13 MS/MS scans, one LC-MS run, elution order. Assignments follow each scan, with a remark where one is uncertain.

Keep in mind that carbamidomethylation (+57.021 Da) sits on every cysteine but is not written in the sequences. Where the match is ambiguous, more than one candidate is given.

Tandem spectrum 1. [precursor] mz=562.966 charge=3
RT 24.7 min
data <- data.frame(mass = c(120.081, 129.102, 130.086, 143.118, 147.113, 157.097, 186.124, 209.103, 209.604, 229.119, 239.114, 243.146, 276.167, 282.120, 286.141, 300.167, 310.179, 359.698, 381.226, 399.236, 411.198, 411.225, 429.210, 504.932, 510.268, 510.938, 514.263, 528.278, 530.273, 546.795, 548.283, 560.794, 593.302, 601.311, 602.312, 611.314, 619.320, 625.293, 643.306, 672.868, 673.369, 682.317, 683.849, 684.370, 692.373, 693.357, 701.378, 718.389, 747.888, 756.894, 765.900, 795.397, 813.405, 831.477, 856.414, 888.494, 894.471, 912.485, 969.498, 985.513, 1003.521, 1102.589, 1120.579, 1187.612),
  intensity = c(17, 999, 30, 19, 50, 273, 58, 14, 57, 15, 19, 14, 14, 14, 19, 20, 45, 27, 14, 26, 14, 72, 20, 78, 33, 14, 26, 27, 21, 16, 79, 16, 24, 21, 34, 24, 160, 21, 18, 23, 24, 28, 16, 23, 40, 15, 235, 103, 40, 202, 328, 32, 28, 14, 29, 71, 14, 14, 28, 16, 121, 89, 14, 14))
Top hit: GVEGGGKVDGLVAHTYK [0.99]
Calculated monoisotopic mass: 1685.8737 Da
Peak labels: y1 (147.113), y2 (310.179), y3 (411.225), y4 (548.283), y5 (619.320), y6 (718.389), y6(2+) (359.698), y7 (831.477), y8 (888.494), y9 (1003.521), y10 (1102.589), y13(2+) (672.868), y14(2+) (701.378), y15(2+) (765.900), y15(3+) (510.938), b2 (157.097), b3 (286.141), b8 (684.370), b10 (856.414), b11 (969.498), y1-NH3 (130.086), y4-H2O (530.273), y5-H2O (601.311), y9-H2O (985.513), y14-H2O(2+) (692.373), y15-H2O(2+) (756.894), a2 (129.102), int. GK (186.124), int. AH (209.103), int. VE (229.119), int. HT (239.114), int. GGK (243.146), int. GGGK (300.167), y13(2+) iso1 (673.369)

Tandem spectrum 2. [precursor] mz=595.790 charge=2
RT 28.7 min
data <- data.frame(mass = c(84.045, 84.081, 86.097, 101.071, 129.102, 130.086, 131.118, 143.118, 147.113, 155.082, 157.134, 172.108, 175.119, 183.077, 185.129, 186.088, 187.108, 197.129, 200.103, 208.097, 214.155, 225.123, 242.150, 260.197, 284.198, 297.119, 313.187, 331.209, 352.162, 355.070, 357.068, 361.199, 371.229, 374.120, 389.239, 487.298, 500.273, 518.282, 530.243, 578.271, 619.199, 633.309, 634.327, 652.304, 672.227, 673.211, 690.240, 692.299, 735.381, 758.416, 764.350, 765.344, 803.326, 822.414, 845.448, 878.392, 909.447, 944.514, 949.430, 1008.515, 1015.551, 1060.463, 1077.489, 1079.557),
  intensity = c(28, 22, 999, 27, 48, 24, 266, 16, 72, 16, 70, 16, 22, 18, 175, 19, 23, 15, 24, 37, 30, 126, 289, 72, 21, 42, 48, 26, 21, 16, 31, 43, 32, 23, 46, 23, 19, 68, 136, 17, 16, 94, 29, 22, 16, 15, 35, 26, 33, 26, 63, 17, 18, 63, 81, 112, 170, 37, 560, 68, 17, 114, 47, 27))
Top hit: IQANMDEELK [0.99]
Calculated monoisotopic mass: 1189.5649 Da
Peak labels: y1 (147.113), y2 (260.197), y3 (389.239), y4 (518.282), y5 (633.309), y6 (764.350), y7 (878.392), y8 (949.430), y9 (1077.489), b2 (242.150), b3 (313.187), y1-H2O (129.102), y1-NH3 (130.086), y3-H2O (371.229), y4-H2O (500.273), y9-NH3 (1060.463), y9-H2O(2+) (530.243), b2-NH3 (225.123), a2 (214.155), int. QA-CO (172.108), int. AN (186.088), int. QA (200.103), int. DEE (374.120), imm. E-H2O (84.045), imm. K-NH3 (84.081), imm. L/I (86.097), imm. Q (101.071)

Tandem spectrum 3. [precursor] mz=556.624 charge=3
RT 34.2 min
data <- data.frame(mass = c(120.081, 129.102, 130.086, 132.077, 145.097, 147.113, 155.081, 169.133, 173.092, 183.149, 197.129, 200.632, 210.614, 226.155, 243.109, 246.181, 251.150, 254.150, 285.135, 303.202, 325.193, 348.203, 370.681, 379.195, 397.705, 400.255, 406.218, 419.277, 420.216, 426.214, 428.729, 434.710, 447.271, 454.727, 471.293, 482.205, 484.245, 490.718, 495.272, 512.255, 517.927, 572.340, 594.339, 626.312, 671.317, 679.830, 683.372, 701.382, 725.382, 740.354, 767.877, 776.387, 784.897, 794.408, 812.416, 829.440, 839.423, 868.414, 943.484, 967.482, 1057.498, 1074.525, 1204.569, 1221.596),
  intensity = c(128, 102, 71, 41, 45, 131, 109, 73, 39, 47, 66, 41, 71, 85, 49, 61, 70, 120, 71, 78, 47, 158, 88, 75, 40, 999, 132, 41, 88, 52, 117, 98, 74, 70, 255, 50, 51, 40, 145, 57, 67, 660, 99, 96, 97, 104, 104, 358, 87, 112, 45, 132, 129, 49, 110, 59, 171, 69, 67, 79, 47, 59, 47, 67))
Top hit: VPLHFMNQETAPGVK [0.99]
Calculated monoisotopic mass: 1666.8501 Da
Peak labels: y1 (147.113), y2 (246.181), y3 (303.202), y4 (400.255), y4(2+) (200.632), y5 (471.293), y6 (572.340), y7 (701.382), y8 (829.440), y9 (943.484), y10 (1074.525), y11 (1221.596), y12(2+) (679.830), y14(2+) (784.897), b2 (197.129), b4 (447.271), b5 (594.339), b6 (725.382), b7 (839.423), b7(2+) (420.216), b8 (967.482), b8(2+) (484.245), y1-H2O (129.102), y1-NH3 (130.086), y7-H2O (683.372), y8-NH3 (812.416), y8-H2O(2+) (406.218), y10-NH3 (1057.498), y11-NH3 (1204.569), y12-NH3(2+) (671.317), y14-NH3(2+) (776.387), a2 (169.133), a4 (419.277), int. TA-CO (145.097), int. PG (155.081), int. TA (173.092), int. NQ (243.109), int. LH (251.150), int. PGV (254.150), int. HF (285.135), int. PLH (348.203), int. PLHF (495.272), int. PLHFM (626.312), int. PLHFMN (740.354), imm. F (120.081)

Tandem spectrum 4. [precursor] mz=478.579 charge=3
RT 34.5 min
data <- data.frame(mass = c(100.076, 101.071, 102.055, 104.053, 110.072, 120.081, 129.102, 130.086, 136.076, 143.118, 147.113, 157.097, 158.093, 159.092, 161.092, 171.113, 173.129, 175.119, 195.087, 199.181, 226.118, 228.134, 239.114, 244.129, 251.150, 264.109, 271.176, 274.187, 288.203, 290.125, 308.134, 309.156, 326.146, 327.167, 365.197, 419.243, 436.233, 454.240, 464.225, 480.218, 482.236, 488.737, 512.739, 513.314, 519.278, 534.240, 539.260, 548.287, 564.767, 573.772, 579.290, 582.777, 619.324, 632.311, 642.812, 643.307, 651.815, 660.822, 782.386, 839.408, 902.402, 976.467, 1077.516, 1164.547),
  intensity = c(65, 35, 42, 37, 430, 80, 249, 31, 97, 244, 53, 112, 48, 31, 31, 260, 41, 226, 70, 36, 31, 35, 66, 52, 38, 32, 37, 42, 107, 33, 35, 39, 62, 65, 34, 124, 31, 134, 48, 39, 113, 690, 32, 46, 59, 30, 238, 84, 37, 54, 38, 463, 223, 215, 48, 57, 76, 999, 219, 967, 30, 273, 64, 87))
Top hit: LGVSTHGYAEMLR [0.99]
Calculated monoisotopic mass: 1432.7133 Da
Peak labels: y1 (175.119), y2 (288.203), y3 (419.243), y4 (548.287), y5 (619.324), y6 (782.386), y7 (839.408), y8 (976.467), y8(2+) (488.737), y9 (1077.516), y9(2+) (539.260), y10 (1164.547), y10(2+) (582.777), y11(2+) (632.311), y12(2+) (660.822), b2 (171.113), b11(2+) (573.772), y1-NH3 (158.093), y2-NH3 (271.176), y12-H2O(2+) (651.815), a2 (143.118), int. GV-CO (129.102), int. GV (157.097), int. HG (195.087), int. GVS-H2O (226.118), int. TH (239.114), int. GVS (244.129), int. STH-H2O (308.134), int. STH (326.146), imm. E (102.055), imm. M (104.053), imm. H (110.072), imm. Y (136.076)

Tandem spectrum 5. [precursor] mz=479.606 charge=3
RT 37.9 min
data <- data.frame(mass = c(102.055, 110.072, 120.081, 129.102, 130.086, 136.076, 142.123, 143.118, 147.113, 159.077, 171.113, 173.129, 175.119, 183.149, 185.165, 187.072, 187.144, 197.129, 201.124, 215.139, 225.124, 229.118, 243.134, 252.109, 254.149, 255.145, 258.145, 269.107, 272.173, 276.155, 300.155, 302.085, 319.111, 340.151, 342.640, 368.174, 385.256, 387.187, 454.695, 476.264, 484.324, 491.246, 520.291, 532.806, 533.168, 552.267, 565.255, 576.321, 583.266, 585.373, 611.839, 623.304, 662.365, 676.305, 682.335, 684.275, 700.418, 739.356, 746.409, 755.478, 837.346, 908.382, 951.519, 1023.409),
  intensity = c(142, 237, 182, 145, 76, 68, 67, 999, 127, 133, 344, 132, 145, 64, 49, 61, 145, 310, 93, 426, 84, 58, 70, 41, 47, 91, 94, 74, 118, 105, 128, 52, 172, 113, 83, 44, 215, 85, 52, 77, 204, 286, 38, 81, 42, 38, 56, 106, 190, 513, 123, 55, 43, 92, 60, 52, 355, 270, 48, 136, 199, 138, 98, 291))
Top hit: LTASLGGHPAMLLR [0.99]
Calculated monoisotopic mass: 1435.7970 Da
Peak labels: y1 (175.119), y6 (700.418), y9 (951.519), y9(2+) (476.264), y10(2+) (532.806), y11(2+) (576.321), y12(2+) (611.839), y13(2+) (662.365), b2 (215.139), b2-H2O (197.129), a2 (187.144), int. GGH (252.109), int. SLG (258.145), imm. H (110.072)
Looks chimeric with: HMVASGVGITVLPR, 3+, precursor 479.61. Ions: b2 (269.107), y2 (272.173), b3 (368.174), y3 (385.256), y4 (484.324), b6 (583.266), y5 (585.373), b7 (682.335), b8 (739.356), y7 (755.478)

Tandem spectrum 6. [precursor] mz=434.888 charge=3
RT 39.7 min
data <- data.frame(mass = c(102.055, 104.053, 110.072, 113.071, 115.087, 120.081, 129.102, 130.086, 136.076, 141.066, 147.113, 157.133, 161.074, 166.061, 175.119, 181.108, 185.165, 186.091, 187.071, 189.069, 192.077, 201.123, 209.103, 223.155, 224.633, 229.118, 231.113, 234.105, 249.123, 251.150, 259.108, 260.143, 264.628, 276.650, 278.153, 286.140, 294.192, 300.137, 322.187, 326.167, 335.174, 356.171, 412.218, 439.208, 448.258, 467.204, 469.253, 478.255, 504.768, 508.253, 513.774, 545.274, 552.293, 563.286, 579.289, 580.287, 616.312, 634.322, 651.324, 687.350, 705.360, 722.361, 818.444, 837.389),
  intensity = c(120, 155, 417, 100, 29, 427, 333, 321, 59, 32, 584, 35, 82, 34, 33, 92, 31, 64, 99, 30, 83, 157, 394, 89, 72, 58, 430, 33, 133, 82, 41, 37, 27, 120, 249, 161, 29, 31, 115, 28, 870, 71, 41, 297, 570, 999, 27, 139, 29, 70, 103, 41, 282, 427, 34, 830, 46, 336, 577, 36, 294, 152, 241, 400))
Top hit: EFAHIAADLGMK [0.50]; or EFAHLAADLGMK [0.50]
These differ only by I and L, which have the same mass.
Peak labels under the best match: y1 (147.113), y2 (278.153), y3 (335.174), y4 (448.258), y4(2+) (224.633), y5 (563.286), y6 (634.322), y7 (705.360), y8 (818.444), y9(2+) (478.255), y10(2+) (513.774), y1-H2O (129.102), y1-NH3 (130.086), y2-H2O (260.143), y5-H2O (545.274), y6-H2O (616.312), y7-H2O (687.350), y9-H2O(2+) (469.253), y10-H2O(2+) (504.768), b2-H2O (259.108), b4-H2O (467.204), b4-H2O(2+) (234.105), b5-H2O (580.287), b6-H2O (651.324), b6-H2O(2+) (326.167), b7-H2O (722.361), b8-H2O (837.389), a1 (102.055), a2 (249.123), int. GM-CO (161.074), int. AH-CO (181.108), int. AD (187.071), int. GM (189.069), int. DL-CO (201.123), int. AH (209.103), int. HI-CO (223.155), int. DL (229.118), int. HI (251.150), int. DLG (286.140), int. AHI (322.187), int. FAH (356.171), imm. M (104.053), imm. H (110.072), imm. F (120.081)

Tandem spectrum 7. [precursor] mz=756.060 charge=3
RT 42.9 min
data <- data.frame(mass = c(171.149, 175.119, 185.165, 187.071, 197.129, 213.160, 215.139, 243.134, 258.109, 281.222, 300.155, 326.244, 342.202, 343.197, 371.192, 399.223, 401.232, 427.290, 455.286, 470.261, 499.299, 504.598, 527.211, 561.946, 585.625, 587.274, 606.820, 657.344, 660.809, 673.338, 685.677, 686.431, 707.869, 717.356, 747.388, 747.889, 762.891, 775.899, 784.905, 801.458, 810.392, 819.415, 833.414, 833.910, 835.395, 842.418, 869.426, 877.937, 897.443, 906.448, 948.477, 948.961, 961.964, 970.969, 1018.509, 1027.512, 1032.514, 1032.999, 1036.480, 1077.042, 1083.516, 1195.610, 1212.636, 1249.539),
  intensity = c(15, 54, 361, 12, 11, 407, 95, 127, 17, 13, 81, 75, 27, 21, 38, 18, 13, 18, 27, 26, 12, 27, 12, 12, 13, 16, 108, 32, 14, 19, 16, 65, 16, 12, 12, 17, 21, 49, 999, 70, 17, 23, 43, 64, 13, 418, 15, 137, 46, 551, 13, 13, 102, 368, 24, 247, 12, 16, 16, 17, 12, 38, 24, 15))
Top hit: LVIEGANGPTTPEADDILRER [0.90]
Calculated monoisotopic mass: 2265.1601 Da
Peak labels: y1 (175.119), y5 (686.431), y6 (801.458), y6(2+) (401.232), y15(2+) (842.418), y16(2+) (877.937), y17(2+) (906.448), y18(2+) (970.969), y19(2+) (1027.512), y20(2+) (1077.042), b2 (213.160), b3 (326.244), b4 (455.286), y10-H2O (1195.610), y15-H2O(2+) (833.414), y15-NH3(2+) (833.910), y16-NH3(2+) (869.426), y17-H2O(2+) (897.443), y18-H2O(2+) (961.964), y19-H2O(2+) (1018.509), a2 (185.165), a4 (427.290), int. EG (187.071), int. IE-CO (215.139), int. IE (243.134), int. EGA (258.109), int. IEG (300.155), int. VIE (342.202), int. IEGA (371.192), int. VIEG (399.223)

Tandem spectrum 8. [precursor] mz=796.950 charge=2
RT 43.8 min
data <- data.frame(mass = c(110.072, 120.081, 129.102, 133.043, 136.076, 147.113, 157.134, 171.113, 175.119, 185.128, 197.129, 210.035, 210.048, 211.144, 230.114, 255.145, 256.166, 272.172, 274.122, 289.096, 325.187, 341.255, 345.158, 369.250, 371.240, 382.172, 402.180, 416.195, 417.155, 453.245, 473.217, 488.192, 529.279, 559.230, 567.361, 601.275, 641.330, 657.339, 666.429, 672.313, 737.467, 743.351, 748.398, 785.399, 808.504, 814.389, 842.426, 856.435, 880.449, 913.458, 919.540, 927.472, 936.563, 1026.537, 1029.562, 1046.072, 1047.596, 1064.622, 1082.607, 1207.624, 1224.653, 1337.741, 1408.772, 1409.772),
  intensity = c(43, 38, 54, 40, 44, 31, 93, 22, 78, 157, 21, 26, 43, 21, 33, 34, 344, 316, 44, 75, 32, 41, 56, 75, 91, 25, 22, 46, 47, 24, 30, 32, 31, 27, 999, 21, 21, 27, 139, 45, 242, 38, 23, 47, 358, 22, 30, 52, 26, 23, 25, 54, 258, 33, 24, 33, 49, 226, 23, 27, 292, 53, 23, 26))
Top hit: ALALCQQAAVPVVPR [0.99]
Calculated monoisotopic mass: 1591.8868 Da
Peak labels: y1 (175.119), y2 (272.172), y3 (371.240), y5 (567.361), y6 (666.429), y7 (737.467), y8 (808.504), y9 (936.563), y10 (1064.622), y11 (1224.653), y12 (1337.741), y13 (1408.772), b2 (185.128), b3 (256.166), b4 (369.250), b5 (529.279), b6 (657.339), b7 (785.399), b8 (856.435), b9 (927.472), b10 (1026.537), y2-NH3 (255.145), y9-NH3 (919.540), y10-NH3 (1047.596), y11-NH3 (1207.624), a2 (157.134), a4 (341.255), int. AV (171.113), int. VP (197.129), int. LC (274.122), int. CQ (289.096), int. ALC (345.158), int. LCQ (402.180), int. CQQ (417.155), int. ALCQ (473.217), int. CQQA (488.192), imm. C(cam) (133.043), y13 iso1 (1409.772)

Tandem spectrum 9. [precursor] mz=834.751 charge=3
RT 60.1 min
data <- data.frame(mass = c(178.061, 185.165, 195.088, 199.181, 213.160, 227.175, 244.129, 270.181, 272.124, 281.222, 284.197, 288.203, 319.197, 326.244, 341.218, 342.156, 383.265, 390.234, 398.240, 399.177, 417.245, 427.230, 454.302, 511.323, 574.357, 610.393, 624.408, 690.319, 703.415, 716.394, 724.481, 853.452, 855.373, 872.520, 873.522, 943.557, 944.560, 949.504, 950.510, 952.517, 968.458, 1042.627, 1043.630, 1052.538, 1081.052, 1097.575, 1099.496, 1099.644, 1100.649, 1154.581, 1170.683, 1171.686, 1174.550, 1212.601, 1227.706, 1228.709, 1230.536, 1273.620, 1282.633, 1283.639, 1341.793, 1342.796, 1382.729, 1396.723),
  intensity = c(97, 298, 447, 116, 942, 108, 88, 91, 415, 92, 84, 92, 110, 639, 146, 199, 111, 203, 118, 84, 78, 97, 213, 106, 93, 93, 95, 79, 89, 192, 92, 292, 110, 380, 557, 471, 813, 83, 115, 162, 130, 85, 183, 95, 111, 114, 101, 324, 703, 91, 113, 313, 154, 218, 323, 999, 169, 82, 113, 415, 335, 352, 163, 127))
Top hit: GHFGPYGGTFVSETLVHALDELR [0.90]
Calculated monoisotopic mass: 2501.2339 Da
Peak labels: y2 (288.203), y3 (417.245), y6 (716.394), y7 (853.452), y7(2+) (427.230), y8 (952.517), y12 (1382.729), y19(2+) (1052.538), y20(2+) (1081.052), y21(2+) (1154.581), b2 (195.088), b3 (342.156), b4 (399.177)
Looks chimeric with: DRDGFVLGEGAGVMMLEEYESAK, 3+, precursor 835.05. Ions: b6 (690.319), y7 (855.373), y8 (968.458), y9 (1099.496), b12 (1174.550), y10 (1230.536), b13 (1273.620)

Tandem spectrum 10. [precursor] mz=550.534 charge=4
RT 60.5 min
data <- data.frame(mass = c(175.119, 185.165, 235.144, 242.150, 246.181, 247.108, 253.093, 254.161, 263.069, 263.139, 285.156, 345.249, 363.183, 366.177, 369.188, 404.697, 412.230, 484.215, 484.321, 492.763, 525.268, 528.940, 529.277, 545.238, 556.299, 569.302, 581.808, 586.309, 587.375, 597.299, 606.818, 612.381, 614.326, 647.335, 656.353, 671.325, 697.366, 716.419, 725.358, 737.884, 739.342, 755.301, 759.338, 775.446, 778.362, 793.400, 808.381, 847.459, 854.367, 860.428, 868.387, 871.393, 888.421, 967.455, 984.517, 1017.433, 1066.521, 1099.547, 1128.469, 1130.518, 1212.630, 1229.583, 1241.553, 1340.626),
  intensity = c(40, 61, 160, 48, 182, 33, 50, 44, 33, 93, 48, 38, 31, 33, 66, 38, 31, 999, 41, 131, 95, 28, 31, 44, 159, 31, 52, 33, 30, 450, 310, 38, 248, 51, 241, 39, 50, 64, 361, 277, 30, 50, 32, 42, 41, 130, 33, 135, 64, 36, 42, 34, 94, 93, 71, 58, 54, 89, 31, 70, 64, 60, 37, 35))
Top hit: RPDDLQYVLDHMEELVVK [0.99]
Calculated monoisotopic mass: 2198.1042 Da
Peak labels: y2 (246.181), y3 (345.249), y5 (587.375), y6 (716.419), y7 (847.459), y8 (984.517), y8(2+) (492.763), y9 (1099.547), y10 (1212.630), y10(2+) (606.818), y11(2+) (656.353), y12(2+) (737.884), b2 (254.161), b3 (369.188), b4 (484.215), b5 (597.299), b6 (725.358), b6(2+) (363.183), b7 (888.421), b14(2+) (871.393), y13-NH3(2+) (793.400), a5 (569.302), a6 (697.366), a7 (860.428), int. YV-CO (235.144), int. LQ (242.150), int. DH (253.093), int. YV (263.139), int. LDH (366.177)

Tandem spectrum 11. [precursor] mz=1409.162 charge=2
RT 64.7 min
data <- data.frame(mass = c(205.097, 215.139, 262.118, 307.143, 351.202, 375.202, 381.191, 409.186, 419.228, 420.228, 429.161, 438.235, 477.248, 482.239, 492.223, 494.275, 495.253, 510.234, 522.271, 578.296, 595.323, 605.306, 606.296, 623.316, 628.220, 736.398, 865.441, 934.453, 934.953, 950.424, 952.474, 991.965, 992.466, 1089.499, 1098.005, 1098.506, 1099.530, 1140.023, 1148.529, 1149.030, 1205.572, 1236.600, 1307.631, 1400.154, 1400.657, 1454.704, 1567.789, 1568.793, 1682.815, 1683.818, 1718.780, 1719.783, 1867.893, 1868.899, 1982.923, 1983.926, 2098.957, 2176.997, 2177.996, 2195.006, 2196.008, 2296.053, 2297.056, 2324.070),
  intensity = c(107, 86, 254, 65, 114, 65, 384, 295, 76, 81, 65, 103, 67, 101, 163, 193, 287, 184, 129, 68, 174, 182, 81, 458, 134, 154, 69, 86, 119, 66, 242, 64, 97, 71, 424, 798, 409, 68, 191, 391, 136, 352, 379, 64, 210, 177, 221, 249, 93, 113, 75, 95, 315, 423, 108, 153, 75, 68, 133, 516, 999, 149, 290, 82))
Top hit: GFGFITPDDGGADLFAHFSEIQGSGFK [0.99]
Calculated monoisotopic mass: 2816.3082 Da
Peak labels: y3 (351.202), y4 (438.235), y5 (495.253), y7 (736.398), y8 (865.441), y9 (952.474), y11 (1236.600), y12 (1307.631), y13 (1454.704), y14 (1567.789), y15 (1682.815), y18 (1867.893), y18(2+) (934.453), y19 (1982.923), y19(2+) (991.965), y22 (2296.053), y22(2+) (1148.529), b2 (205.097), b3 (262.118), b4 (409.186), b5 (522.271), b6 (623.316), b9 (950.424), b17 (1718.780), b21 (2195.006), b21(2+) (1098.005), y4-H2O (420.228), y5-H2O (477.248), y21-NH3(2+) (1089.499), y22-NH3(2+) (1140.023), b6-H2O (605.306), b21-H2O (2176.997), a4 (381.191), a5 (494.275), a6 (595.323), p-H2O(2+) (1400.154), p-NH3(2+) (1400.657), int. IT (215.139), int. GFIT (419.228), int. TPDD (429.161), y18(2+) iso1 (934.953), y19(2+) iso1 (992.466), b21(2+) iso1 (1098.506), y22(2+) iso1 (1149.030), y14 iso1 (1568.793), y15 iso1 (1683.818), b17 iso1 (1719.783), y18 iso1 (1868.899), y19 iso1 (1983.926), b21-H2O iso1 (2177.996), b21 iso1 (2196.008), y22 iso1 (2297.056)

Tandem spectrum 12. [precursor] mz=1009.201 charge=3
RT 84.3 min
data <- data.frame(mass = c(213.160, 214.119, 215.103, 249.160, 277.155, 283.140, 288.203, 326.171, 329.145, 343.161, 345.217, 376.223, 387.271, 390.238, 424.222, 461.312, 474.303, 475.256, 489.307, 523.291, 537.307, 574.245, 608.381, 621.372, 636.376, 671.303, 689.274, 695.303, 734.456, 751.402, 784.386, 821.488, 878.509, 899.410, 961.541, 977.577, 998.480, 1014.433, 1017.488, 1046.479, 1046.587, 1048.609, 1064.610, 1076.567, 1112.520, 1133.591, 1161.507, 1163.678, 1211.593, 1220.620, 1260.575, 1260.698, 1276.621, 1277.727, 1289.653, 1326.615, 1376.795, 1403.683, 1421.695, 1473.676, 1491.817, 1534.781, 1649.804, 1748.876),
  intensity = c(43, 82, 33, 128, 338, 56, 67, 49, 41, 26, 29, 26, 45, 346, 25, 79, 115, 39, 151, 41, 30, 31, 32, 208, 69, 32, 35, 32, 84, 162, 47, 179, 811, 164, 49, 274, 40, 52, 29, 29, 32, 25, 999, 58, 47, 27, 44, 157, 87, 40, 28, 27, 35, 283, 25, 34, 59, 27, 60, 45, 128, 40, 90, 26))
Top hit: YLLVFDPLDGSSNIDVNVSVGSIFSVLR [0.99]
Calculated monoisotopic mass: 3024.5808 Da
Peak labels: y2 (288.203), y3 (387.271), y4 (474.303), y5 (621.372), y6 (734.456), y7 (821.488), y8 (878.509), y9 (977.577), y10 (1064.610), y11 (1163.678), y12 (1277.727), y13 (1376.795), y14 (1491.817), b2 (277.155), b3 (390.238), b4 (489.307), b5 (636.376), b6 (751.402), b8 (961.541), b9 (1076.567), b10 (1133.591), b11 (1220.620), b13 (1421.695), b14 (1534.781), b15 (1649.804), b16 (1748.876), y12-NH3 (1260.698), b13-H2O (1403.683), a2 (249.160), a4 (461.312), a5 (608.381), int. LV (213.160), int. VN (214.119), int. DV (215.103), int. DPL (326.171), int. DVN (329.145), int. NID (343.161), int. LVFD (475.256)

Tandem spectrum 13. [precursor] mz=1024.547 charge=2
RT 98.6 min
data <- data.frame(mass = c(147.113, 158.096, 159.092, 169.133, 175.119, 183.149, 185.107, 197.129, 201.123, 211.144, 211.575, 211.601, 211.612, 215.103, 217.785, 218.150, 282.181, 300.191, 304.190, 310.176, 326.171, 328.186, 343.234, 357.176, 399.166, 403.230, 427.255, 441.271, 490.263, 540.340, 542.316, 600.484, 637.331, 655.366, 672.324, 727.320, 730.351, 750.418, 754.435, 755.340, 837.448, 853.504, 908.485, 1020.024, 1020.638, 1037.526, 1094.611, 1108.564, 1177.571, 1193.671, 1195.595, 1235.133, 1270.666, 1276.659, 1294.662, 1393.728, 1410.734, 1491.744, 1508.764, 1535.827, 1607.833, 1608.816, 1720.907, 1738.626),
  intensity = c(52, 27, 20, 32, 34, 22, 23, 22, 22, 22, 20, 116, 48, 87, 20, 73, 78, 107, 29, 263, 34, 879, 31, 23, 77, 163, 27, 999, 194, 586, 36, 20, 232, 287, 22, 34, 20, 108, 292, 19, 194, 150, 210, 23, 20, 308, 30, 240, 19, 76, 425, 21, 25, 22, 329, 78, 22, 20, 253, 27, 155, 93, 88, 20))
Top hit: (ac)-ATILVDVVSAEASIFSGQAK [0.99]
Calculated monoisotopic mass: 2047.0837 Da
Peak labels: y1 (147.113), y2 (218.150), y4 (403.230), y5 (490.263), y6 (637.331), y7 (750.418), y8 (837.448), y9 (908.485), y10 (1037.526), y11 (1108.564), y12 (1195.595), y13 (1294.662), y14 (1393.728), y15 (1508.764), y16 (1607.833), y17 (1720.907), b2 (215.103), b3 (328.186), b4 (441.271), b5 (540.340), b6 (655.366), b7 (754.435), b8 (853.504), y2-NH3 (201.123), y13-H2O (1276.659), y15-NH3 (1491.744), b3-H2O (310.176), a3 (300.191), int. LVDV (427.255)

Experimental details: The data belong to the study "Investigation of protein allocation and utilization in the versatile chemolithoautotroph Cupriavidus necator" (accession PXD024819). The sample was obtained from Cupriavidus necator H16. The sample: strain: H16 (DSM 428); genome: GCA_000009285.2; material: whole cells; setting: chemostat steady state; medium: minimal medium, ammonium limitation (fructose carbon source); dilution rate: 0.20 per hour. The digest was prepared with trypsin. Run on Q Exactive HF, fragmented with HCD.